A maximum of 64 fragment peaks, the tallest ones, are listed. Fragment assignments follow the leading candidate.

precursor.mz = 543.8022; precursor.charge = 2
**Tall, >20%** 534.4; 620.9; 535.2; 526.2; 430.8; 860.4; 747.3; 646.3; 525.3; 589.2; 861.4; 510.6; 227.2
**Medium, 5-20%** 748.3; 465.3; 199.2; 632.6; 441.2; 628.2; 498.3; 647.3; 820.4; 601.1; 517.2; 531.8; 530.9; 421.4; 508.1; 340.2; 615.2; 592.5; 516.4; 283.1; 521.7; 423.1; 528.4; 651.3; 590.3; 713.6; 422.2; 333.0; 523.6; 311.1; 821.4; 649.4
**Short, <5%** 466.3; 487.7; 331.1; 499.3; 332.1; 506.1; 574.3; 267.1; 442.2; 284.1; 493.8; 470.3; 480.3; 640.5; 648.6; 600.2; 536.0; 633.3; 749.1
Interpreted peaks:
199.2,a2
227.2,b2
340.2,b3
430.8,y9^2
441.2,b4
442.2,b4 isotope
470.3,a5
480.3,b5-18
498.3,b5
499.3,b5 isotope
534.4,precursor-18^2
589.2,y6
590.3,y6 isotope
628.2,y7-18
646.3,y7
647.3,y7 isotope
747.3,y8
748.3,y8 isotope
860.4,y9
861.4,y9 isotope
Putative IDs:
1) LLLTGPAGC[+57.0215]GK [high, 99%]
Modifications: carbamidomethylation on C9
Bonds covered: 4 of 10
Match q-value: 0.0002
From protein: Small ribosomal subunit protein mS29 (CHLRE_03g176700v5, A0A2K3DXG4)
Position in protein: 138-148
Precursor neutral mass: 1085.590 Da

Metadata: Sample from Chlamydomonas reinhardtii. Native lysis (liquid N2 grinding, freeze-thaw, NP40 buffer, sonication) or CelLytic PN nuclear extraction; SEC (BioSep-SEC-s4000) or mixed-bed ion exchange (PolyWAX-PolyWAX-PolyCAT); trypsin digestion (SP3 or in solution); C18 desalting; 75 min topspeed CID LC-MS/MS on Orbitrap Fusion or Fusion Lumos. Recorded for this sample: run type: fraction series; strain: UTEX 2337 (cell wall-less); material: whole cells; extract: nuclear extract (CelLytic PN kit); method: size exclusion fractionation (BioSep-SEC-s4000), Orbitrap Fusion; fraction: 14. Proteins were proteolysed with trypsin. MS2 resolution: low (0.5 m/z tolerance).